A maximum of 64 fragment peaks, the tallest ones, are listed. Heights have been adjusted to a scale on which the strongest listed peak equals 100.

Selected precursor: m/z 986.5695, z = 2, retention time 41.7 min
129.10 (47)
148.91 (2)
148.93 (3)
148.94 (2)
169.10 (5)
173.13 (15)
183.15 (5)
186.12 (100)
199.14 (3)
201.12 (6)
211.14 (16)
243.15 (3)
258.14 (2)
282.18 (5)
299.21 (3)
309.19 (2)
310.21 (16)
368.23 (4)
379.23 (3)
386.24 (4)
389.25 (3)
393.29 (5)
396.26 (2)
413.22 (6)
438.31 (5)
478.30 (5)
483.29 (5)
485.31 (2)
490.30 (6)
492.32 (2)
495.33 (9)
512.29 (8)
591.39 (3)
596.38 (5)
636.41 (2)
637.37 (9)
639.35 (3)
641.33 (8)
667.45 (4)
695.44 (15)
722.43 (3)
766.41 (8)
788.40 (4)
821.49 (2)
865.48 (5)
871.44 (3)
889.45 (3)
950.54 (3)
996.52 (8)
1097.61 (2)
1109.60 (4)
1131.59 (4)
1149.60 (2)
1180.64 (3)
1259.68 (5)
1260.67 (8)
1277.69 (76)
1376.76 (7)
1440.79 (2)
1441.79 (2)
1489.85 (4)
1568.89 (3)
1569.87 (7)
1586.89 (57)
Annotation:
  129.10 y1-H2O
  169.10 PA internal
  173.13 a2
  183.15 PL-CO internal
  186.12 GK internal
  201.12 b2
  211.14 PL internal
  243.15 NK internal
  258.14 b3
  282.18 PAI internal
  299.21 IGK internal
  310.21 PLV internal
  368.23 b4-H2O
  386.24 b4
  389.25 y3
  396.26 IGKP internal
  413.22 PAIM internal
  438.31 KPLV internal
  478.30 PLVPA internal
  483.29 b5
  490.30 y4
  512.29 PAIMV internal
  591.39 PLVPAI internal
  596.38 b6
  637.37 y5
  639.35 y11 2+
  641.33 PAIMVE internal
  667.45 a7
  695.44 b7
  766.41 y6
  865.48 y7
  996.52 y8
  1109.60 y9
  1180.64 y10
  1259.68 y11-H2O
  1260.67 y11-NH3
  1277.69 y11
  1376.76 y12
  1489.85 y13
  1568.89 y14-H2O
  1569.87 y14-NH3
  1586.89 y14
Leading candidate: SIGKPLVPAIMVEFTNKK (confidence 99%)
Error: +0.9 ppm
Share of listed intensity explained: 89%

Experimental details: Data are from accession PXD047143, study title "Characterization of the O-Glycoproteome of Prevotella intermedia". The sample analysed here came from Prevotella intermedia ATCC 25611 = DSM 20706. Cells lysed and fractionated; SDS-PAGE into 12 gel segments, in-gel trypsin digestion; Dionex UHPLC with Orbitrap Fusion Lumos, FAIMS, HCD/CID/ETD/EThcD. Sample conditions: strain: ATCC 25611. The digestion used trypsin. Source instrument: Orbitrap Fusion Lumos.